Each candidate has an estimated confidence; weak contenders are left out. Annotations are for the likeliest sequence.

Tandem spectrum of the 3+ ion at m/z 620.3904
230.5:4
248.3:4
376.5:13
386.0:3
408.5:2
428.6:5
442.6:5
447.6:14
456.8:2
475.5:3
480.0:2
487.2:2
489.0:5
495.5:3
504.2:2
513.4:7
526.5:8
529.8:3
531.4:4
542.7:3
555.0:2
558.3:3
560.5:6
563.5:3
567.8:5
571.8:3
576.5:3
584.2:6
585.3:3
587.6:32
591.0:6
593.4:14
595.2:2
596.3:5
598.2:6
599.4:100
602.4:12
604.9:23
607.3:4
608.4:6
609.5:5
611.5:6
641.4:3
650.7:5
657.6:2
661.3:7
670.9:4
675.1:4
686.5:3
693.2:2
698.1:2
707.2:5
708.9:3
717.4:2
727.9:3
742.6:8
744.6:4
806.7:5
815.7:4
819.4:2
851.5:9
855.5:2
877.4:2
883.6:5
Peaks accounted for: y1+ +K(+229.16) 376.5 | y2+ +A 447.6 | y3+ +I 560.5 | b5+ 883.6 | b8++ +PAM(+15.99) 599.4 | b11++ or a4+ 742.6
Peptide: (+229.16)-RTLK(+42.01)IPAM(+15.99)TIAK(+229.16)
Probability correct: 0.99
PTMs: a TMT 6/10/11-plex tag on the N-terminus, acetylation on K4, oxidation on M8 and a TMT 6/10/11-plex tag on K12
Precursor error: +0.8 ppm
Cleavages seen: 5 of 11
Species: Homo sapiens
Residues whose order the peaks leave open: R1-I5, P6-M8

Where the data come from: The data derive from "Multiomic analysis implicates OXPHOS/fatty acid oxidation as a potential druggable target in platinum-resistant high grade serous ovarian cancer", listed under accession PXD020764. The specimen is from Homo sapiens. Sample conditions: material: cells; health: high grade serous ovarian cancer; extract: acetyl-lysine peptide enrichment (acetylome); multiplexed conditions: cell line pairs (platinum-sensitive and resistant), carboplatin 8 h, 24 h or vehicle, plus bridge channel. Proteins were cut into peptides with trypsin. The mass spectrometer used was Orbitrap Fusion, with CID as the fragmentation method. Low-resolution MS/MS; allow 0.5 m/z on fragment masses.